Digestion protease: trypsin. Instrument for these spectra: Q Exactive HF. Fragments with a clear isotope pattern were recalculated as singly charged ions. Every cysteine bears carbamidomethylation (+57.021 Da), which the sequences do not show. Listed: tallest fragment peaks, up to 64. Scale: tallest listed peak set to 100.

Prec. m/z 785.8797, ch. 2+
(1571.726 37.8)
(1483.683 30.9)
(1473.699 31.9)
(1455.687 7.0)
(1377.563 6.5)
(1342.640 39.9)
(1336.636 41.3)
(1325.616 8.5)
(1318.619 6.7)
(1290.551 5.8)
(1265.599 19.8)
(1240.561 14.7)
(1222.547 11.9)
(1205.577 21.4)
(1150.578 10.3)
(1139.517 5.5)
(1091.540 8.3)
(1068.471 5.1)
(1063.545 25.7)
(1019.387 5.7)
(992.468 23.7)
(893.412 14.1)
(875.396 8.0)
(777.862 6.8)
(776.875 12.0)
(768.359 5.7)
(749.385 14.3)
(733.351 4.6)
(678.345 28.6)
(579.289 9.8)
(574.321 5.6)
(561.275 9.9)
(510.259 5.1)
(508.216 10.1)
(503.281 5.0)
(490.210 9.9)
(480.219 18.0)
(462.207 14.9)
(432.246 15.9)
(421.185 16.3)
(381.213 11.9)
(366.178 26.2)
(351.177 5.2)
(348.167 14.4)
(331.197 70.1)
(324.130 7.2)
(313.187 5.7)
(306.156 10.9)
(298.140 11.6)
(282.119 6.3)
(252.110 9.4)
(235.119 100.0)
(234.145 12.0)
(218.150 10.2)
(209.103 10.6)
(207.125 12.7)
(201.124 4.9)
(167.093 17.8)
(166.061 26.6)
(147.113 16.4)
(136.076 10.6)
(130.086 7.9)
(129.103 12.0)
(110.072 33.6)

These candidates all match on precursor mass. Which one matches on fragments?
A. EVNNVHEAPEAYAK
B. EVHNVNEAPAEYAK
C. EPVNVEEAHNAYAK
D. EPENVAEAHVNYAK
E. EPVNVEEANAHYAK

Answer: B, EVHNVNEAPAEYAK.

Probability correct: 99%
Peak assignments: 1342.640 [y12], 110.072 [imm H], 678.345 [y6], 366.178 [b3], 992.468 [y9], 1205.577 [y11], 480.219 [b4], 147.113 [y1], 462.207 [b4-H2O], 348.167 [b3-H2O], 749.385 [y7], 893.412 [b8], 129.103 [y1-H2O], 776.875 [precursor-H2O^2+], 381.213 [y3], 298.140 [internal-EAP], 136.076 [imm Y], 218.150 [y2], 561.275 [b5-H2O], 579.289 [b5], 1325.616 [y12-NH3], 1091.540 [y10], 875.396 [b8-H2O], 130.086 [y1-NH3], 351.177 [internal-VHN], 510.259 [y4], 201.124 [a2]